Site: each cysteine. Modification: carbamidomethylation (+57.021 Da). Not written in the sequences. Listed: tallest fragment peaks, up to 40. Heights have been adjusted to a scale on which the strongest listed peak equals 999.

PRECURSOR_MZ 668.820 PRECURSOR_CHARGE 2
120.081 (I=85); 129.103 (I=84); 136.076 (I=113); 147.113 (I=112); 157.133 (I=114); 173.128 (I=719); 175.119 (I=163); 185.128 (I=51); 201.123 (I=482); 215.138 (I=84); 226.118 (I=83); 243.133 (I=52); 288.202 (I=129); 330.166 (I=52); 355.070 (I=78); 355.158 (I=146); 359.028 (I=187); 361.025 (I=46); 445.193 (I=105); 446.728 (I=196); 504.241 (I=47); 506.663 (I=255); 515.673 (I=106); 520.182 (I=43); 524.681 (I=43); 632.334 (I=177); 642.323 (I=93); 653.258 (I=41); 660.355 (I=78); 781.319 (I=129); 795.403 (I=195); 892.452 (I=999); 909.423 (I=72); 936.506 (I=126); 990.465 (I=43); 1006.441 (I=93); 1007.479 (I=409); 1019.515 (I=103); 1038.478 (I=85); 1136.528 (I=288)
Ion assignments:
mz,ion
175.119,y1
288.202,y2
632.334,y5
795.403,y6
892.452,y7
446.728,y7^2
1007.479,y8
504.241,y8^2
1136.528,y9
201.123,b2
330.166,b3
445.193,b4
173.128,a2
215.138,internal LE-28
243.133,internal LE
136.076,imm Y
Proposed sequence: SLEDPYSQQ(deam)IR
Probability correct: 0.60
Other contenders: SLEDPYSQ(deam)QIR, probability 0.35
Same sequence; the site is what is uncertain.
Source protein: Integrator complex subunit 7 (INTS7, Q9NVH2) | Organism: Homo sapiens

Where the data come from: Biological source: Homo sapiens. Proteins were proteolysed with trypsin. Fragmentation type: HCD.